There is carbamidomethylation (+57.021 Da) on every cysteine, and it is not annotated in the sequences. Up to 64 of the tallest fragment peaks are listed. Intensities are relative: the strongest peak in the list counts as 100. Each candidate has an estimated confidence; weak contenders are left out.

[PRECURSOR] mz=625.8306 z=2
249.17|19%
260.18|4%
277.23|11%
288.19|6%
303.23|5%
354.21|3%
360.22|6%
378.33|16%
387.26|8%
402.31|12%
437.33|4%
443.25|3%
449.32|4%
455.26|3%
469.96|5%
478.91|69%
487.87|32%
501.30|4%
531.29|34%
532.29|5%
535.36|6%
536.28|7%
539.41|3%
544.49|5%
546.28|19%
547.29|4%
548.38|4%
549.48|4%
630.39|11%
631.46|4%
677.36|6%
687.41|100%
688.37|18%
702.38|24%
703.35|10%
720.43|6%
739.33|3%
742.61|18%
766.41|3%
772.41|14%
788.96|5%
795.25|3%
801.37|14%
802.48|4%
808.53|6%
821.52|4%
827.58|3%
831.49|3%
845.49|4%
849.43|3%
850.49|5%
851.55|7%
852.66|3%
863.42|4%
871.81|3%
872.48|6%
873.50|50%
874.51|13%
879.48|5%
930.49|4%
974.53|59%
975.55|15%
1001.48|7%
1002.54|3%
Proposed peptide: YLTWGVEVQR
Certainty: almost certain
Mods: none
Precursor mass error: +0.9 ppm
Share of listed intensity explained: 73%
Backbone bonds with an ion: 7 of 9
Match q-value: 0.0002
Protein match: Cyclic nucleotide-binding domain-containing protein (B9G79_02585, A0A1Z3N4Y6)
Residues: 294-303
Organism: Bdellovibrio bacteriovorus
Marked peaks: 303.23 -> y2, 402.31 -> y3, 531.29 -> y4, 630.39 -> y5, 687.41 -> y6, 873.50 -> y7, 974.53 -> y8, 487.87 -> y8^2, 277.23 -> b2, 378.33 -> b3, 720.43 -> b6, 849.43 -> b7, 478.91 -> y8-18^2, 360.22 -> b3-18, 546.28 -> b4-18, 702.38 -> b6-18, 831.49 -> b7-18, 930.49 -> b8-18, 249.17 -> a2, 536.28 -> a4, 532.29 -> y4 isotope, 631.46 -> y5 isotope, 688.37 -> y6 isotope, 703.35 -> b6-18 isotope, 874.51 -> y7 isotope, 975.55 -> y8 isotope

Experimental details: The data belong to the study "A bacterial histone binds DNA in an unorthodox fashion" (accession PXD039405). The peptides result from digestion with trypsin. Acquired with CID fragmentation. Fragment m/z values are accurate only to about 0.5.